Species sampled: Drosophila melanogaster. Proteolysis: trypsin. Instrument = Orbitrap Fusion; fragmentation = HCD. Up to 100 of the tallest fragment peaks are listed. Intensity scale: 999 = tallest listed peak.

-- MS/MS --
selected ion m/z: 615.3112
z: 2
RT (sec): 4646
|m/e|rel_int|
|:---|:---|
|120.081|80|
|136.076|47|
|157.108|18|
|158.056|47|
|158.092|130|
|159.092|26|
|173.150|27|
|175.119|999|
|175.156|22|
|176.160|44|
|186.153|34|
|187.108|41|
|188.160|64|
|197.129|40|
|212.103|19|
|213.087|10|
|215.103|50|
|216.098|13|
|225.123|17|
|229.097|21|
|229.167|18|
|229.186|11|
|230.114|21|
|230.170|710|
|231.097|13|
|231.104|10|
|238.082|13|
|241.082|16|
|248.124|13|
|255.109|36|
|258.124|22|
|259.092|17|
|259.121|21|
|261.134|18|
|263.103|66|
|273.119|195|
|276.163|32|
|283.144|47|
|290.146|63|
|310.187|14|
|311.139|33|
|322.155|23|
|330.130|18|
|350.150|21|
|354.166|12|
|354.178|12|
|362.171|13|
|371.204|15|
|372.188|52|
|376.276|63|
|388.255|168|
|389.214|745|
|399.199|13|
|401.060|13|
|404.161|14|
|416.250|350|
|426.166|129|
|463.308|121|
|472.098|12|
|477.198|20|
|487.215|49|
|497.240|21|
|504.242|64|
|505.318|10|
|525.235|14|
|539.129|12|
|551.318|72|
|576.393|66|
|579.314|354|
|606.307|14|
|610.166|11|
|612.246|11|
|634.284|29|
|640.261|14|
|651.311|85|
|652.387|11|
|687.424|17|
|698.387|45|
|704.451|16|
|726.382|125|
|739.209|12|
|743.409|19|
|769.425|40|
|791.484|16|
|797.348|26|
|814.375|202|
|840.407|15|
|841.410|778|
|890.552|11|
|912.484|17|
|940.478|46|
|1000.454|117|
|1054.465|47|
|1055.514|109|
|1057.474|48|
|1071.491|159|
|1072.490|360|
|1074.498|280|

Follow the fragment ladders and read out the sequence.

At charge 2+, a precursor m/z of 615.3112 gives a neutral mass of 1228.608 Da.

y series | from C-terminus | start H2O + H+ (19.018):
y1 175.119: +156.101 = R
y2 290.146: +115.027 = D
y3 389.214: +99.068 = V
y4 504.242: +115.028 = D
y5 651.311: +147.069 = F
y6 814.375: +163.064 = Y
Whole peptide (MH+) minus the last y ion: 415.24 = W with the terminal +229.16

From a start of one proton (1.007), the b ions read from the N-terminal end:
b1 416.250: +415.243 = W with the terminal +229.16
b2 579.314: +163.064 = Y
b3 726.382: +147.068 = F
b4 841.410: +115.028 = D
b5 940.478: +99.068 = V
b6 1055.514: +115.036 = D
MH+ - H2O - last b ion: 156.09 = R

The peptide that matches is [TMT6plex]-WYFDVDR, with a calculated mass of 1228.608 Da.

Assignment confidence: 99%
Annotated peaks: 120.081 [F immonium], 136.076 [Y immonium], 157.108 [y_1-H2O], 158.092 [y_1-NH3], 159.092 [W immonium], 175.119 [y_1], 187.108 [internal DV-CO], 215.103 [internal DV], 230.170 [cleaved tag], 263.103 [internal FD], 273.119 [y_2-NH3], 283.144 [internal YF-CO], 290.146 [y_2], 311.139 [internal YF], 330.130 [internal DVD], 362.171 [internal FDV], 371.204 [y_3-H2O], 372.188 [y_3-NH3], 388.255 [a_1], 389.214 [y_3], 416.250 [b_1], 426.166 [internal YFD], 477.198 [internal FDVD], 487.215 [y_4-NH3], 504.242 [y_4], 525.235 [internal YFDV], 551.318 [a_2], 579.314 [b_2], 606.307 [precursor-H2O++], 634.284 [y_5-NH3], 651.311 [y_5], 698.387 [a_3], 726.382 [b_3], 797.348 [y_6-NH3], 814.375 [y_6], 841.410 [b_4], 912.484 [a_5], 940.478 [b_5], 1055.514 [b_6]